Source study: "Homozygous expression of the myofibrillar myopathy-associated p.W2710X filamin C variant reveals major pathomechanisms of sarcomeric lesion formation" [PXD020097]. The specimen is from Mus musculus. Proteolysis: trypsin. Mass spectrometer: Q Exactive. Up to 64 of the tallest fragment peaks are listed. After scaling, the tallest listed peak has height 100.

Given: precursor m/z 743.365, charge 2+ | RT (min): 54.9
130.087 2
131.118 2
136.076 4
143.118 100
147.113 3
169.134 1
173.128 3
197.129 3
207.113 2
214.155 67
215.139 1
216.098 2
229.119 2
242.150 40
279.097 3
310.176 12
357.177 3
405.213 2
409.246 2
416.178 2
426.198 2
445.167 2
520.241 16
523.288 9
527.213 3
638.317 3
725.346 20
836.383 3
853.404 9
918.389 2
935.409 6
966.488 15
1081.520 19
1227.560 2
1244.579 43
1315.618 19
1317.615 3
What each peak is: 130.087 is y(1)-NH3, 136.076 is imm(Y), 143.118 is a(1), 147.113 is y(1), 214.155 is a(2), 216.098 is internal-QS, 229.119 is internal-DL, 242.150 is b(2), 279.097 is internal-YD, 310.176 is y(2), 357.177 is internal-DLQ, 405.213 is b(3), 409.246 is y(3), 416.178 is internal-SDNV, 445.167 is internal-QSDN, 520.241 is b(4), 523.288 is y(4), 638.317 is y(5), 725.346 is y(6), 836.383 is y(7)-NH3, 853.404 is y(7), 966.488 is y(8), 1081.520 is y(9), 1227.560 is y(10)-NH3, 1244.579 is y(10), 1315.618 is y(11)
Top candidate: (cam)-IAYDLQSDNVYK (0.70)
Observed mass: 1484.715 Da